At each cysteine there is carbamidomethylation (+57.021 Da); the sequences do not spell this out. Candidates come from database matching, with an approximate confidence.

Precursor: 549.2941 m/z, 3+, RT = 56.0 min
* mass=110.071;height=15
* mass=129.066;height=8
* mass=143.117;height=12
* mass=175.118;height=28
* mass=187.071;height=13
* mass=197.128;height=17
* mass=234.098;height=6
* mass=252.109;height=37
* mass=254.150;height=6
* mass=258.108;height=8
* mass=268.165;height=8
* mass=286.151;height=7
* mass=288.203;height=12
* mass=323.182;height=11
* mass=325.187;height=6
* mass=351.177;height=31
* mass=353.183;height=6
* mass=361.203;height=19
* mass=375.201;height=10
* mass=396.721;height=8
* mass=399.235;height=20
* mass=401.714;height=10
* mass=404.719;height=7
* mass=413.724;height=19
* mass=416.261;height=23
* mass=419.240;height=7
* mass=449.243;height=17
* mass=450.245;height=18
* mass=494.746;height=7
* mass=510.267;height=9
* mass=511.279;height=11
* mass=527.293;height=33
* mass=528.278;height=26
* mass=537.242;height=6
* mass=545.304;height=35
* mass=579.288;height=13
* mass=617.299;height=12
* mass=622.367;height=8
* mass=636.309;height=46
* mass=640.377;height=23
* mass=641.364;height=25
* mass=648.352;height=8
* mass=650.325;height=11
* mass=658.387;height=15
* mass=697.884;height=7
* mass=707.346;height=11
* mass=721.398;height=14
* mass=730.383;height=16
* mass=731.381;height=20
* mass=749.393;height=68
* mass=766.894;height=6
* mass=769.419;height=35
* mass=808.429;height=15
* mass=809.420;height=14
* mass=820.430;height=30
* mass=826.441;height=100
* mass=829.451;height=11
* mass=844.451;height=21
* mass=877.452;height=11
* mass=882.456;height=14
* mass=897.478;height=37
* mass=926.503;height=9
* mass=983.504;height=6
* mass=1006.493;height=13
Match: no peptide assigned
Observed mass: 1644.860 Da

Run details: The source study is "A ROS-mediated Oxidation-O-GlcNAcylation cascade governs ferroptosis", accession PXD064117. In terms of species, the sample is from Homo sapiens. Sample details: material: immunoprecipitated FOXK2 protein; extract: FOXK2 immunoprecipitation, S-Trap digest. The digesting enzyme was trypsin. Tandem mass spectra were obtained on Orbitrap Fusion Lumos by means of HCD fragmentation.